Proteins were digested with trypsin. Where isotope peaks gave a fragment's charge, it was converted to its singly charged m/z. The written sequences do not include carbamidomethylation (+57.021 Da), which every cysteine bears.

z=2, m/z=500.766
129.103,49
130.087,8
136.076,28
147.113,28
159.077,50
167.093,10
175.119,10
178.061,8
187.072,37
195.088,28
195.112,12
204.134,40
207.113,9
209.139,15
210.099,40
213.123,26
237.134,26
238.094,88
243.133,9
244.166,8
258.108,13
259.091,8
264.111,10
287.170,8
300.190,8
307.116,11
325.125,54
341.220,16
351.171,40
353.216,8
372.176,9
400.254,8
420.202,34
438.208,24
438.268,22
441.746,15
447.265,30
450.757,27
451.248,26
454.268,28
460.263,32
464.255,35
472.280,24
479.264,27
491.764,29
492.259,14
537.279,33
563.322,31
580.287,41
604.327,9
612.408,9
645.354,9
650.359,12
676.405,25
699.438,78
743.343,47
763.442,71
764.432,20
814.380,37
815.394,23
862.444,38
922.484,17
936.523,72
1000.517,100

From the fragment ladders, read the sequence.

Neutral precursor mass: 999.517 Da, from m/z 500.766 at charge 2+.

y ladder (C-terminus first), start = water + proton (19.018):
y1 147.113: +128.095 = K
y2 204.134: +57.021 = G
y3 351.171: +147.037 = M(+15.99)
y4 464.255: +113.084 = L/I
y5 563.322: +99.067 = V
y6 676.405: +113.083 = L/I
y7 763.442: +87.037 = S
From the last y ion to the whole peptide (MH+): 237.08 = a gap of unknown composition

b series, N-terminal end first, starting from the mass of a proton (1.007):
b? 238.094: +237.087 = a gap of unknown composition
b? 325.125: +87.031 = S
b? 438.208: +113.083 = L/I
b? 537.279: +99.071 = V
b? 650.359: +113.080 = L/I
Spacing between the final b ion and MH+ minus water: 332.16 = a gap of unknown composition

Reading, N- to C-terminus: [237.087]SLVLM[+15.9949]GK (unresolved stretches are given as masses). L stands for leucine or isoleucine, which have the same mass.

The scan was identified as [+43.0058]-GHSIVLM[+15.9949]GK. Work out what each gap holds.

237.087 = [+43.0058]-GH (calculated 237.086)
The whole peptide comes to 999.517 Da, against 999.517 measured.

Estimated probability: 0.85
Peak assignments:
238.09 → b2
699.44 → y7-CH4SO
763.44 → y7
325.13 → b3
129.10 → y1-H2O
351.17 → y3
204.13 → y2
210.10 → a2
464.26 → y4
420.20 → b4-H2O
537.28 → b5
563.32 → y5
491.76 → prec-H2O^2
147.11 → y1
450.76 → y8^2
676.41 → y6
438.21 → b4
441.75 → y8-H2O^2
492.26 → prec-NH3^2
650.36 → b6
307.12 → b3-H2O
612.41 → y6-CH4SO
130.09 → y1-NH3
300.19 → SIV internal
400.25 → y4-CH4SO
287.17 → y3-CH4SO